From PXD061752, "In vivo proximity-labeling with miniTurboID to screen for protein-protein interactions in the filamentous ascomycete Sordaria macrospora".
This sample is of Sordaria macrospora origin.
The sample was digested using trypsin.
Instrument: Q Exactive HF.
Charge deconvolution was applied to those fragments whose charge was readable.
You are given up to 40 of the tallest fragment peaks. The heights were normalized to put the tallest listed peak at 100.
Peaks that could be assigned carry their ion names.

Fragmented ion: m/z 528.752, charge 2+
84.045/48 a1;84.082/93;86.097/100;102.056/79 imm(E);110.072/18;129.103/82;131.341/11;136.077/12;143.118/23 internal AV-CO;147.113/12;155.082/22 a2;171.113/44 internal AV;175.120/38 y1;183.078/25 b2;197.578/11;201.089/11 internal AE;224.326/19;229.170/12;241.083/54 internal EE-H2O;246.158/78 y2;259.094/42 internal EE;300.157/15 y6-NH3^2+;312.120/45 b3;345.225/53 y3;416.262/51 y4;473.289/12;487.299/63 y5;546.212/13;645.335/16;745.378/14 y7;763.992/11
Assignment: (pyro)-QAEEEAAVAR
Estimated confidence: 99%
Chemical formula: C43H69N13O18; Monoisotopic mass: 1055.4884 Da; Explained intensity: 63%; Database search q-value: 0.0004; Taxon: Sordaria macrospora; Observed mass: 1055.489 Da; Stretches of unproven order: Q1-A2